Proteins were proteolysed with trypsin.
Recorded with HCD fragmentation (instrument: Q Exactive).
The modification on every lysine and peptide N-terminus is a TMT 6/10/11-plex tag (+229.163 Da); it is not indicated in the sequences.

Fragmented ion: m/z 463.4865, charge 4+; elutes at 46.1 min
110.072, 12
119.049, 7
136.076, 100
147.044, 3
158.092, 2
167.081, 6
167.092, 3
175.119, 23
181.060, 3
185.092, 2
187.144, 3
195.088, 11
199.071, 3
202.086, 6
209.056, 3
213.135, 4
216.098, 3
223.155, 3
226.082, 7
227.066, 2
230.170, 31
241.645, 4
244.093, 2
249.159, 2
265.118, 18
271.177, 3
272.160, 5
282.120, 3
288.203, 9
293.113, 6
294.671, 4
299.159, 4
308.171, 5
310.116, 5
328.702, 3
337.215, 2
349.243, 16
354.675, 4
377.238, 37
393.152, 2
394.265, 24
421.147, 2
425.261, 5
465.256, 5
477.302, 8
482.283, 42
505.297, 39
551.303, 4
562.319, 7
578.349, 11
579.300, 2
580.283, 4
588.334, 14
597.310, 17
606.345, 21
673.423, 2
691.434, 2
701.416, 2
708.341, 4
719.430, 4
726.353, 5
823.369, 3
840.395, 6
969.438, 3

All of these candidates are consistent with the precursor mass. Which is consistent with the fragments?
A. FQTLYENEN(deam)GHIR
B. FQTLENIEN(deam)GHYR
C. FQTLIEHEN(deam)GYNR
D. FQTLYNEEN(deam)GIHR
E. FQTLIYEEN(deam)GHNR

Answer: A (FQTLYENEN(deam)GHIR). Count the b and y ions that match: 15 for A, 5 for B, 5 for C, 13 for D and 5 for E.

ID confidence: secure, 99%
Fragment matches: [(110.072, "immonium H"), (136.076, "immonium Y"), (158.092, "y(1)-NH3"), (167.092, "GH-CO internal"), (175.119, "y(1)"), (195.088, "GH internal"), (213.135, "y(3)^2+"), (216.098, "EN-CO internal"), (226.082, "EN-H2O internal"), (230.170, "whole tag"), (241.645, "y(4)^2+"), (244.093, "EN internal"), (265.118, "YE-CO internal"), (271.177, "y(2)-NH3"), (288.203, "y(2)"), (293.113, "YE internal"), (299.159, "y(5)^2+"), (308.171, "GHI internal"), (310.116, "N(deam)GH internal"), (349.243, "a(1)"), (354.675, "y(6)-H2O^2+"), (377.238, "b(1)"), (425.261, "y(3)"), (465.256, "y(4)-NH3"), (477.302, "a(2)"), (482.283, "y(4)"), (505.297, "b(2)"), (578.349, "a(3)"), (580.283, "y(5)-NH3"), (588.334, "b(3)-H2O"), (597.310, "y(5)"), (606.345, "b(3)"), (691.434, "a(4)"), (701.416, "b(4)-H2O"), (708.341, "y(6)-H2O"), (719.430, "b(4)"), (726.353, "y(6)"), (823.369, "y(7)-NH3"), (840.395, "y(7)"), (969.438, "y(8)")]